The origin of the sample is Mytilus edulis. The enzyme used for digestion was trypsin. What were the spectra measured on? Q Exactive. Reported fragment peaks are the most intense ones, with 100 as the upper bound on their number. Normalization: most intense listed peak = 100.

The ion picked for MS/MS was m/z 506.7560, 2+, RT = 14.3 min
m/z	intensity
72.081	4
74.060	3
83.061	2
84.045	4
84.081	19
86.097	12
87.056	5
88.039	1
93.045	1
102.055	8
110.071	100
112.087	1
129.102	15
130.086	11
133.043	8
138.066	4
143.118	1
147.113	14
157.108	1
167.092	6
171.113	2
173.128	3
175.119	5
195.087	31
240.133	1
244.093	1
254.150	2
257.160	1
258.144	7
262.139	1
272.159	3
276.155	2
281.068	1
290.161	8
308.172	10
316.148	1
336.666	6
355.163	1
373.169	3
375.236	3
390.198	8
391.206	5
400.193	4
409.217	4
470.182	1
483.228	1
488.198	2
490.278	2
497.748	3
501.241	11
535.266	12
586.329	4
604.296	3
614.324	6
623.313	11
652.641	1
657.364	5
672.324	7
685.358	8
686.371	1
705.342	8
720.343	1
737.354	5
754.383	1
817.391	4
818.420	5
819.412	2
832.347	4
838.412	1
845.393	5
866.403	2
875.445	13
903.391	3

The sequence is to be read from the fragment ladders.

The precursor ion at m/z 506.7560 carries charge 2+, so its neutral mass is 1011.497 Da.

y series, C-terminal residue first, counted from water plus a proton (19.018):
y1 147.113: +128.095 = K
y2 276.155: +129.042 = E
y3 390.198: +114.043 = N
y5 604.296: +214.098 = a mass that would fit D + V
y6 705.342: +101.046 = T
y7 818.420: +113.078 = L/I
y8 875.445: +57.025 = G
From the last y ion up to MH+: 137.06 = H

b series, reading in from the N-terminus, initial value a proton (1.007):
b2 195.087: +194.080 = a mass that would fit G + H
b3 308.172: +113.085 = L/I
b4 409.217: +101.045 = T
b6 623.313: +214.096 = a mass that would fit D + V
b7 737.354: +114.041 = N
b8 866.403: +129.049 = E
Step from the last b ion to MH+ less water: 128.09 = K

These steps get as far as HGLT{214.096}NEK, leaving the gaps open. L is written for L/I.

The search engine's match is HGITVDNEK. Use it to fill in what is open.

VD weighs 214.095, for the gap of 214.096.
Calculated mass 1011.499 Da; observed 1011.497 Da.

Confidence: 99%
Explained peaks:
72.081 → Imm-V
74.060 → Imm-T
84.045 → Imm-E-18
84.081 → Imm-K-17
86.097 → Imm-L/I
87.056 → Imm-N
88.039 → Imm-D
102.055 → Imm-E
110.071 → Imm-H
129.102 → y1-18
130.086 → y1-17
143.118 → int. GI-28
147.113 → y1
167.092 → a2
171.113 → int. GI
195.087 → b2
244.093 → int. NE
254.150 → int. GIT-18
258.144 → y2-18
272.159 → int. GIT
276.155 → y2
290.161 → b3-18
308.172 → b3
316.148 → int. TVD
373.169 → y3-17
390.198 → y3
391.206 → b4-18
409.217 → b4
488.198 → y4-17
490.278 → b5-18
497.748 → precursor-18^2
604.296 → y5
623.313 → b6
705.342 → y6
737.354 → b7
818.420 → y7
866.403 → b8
875.445 → y8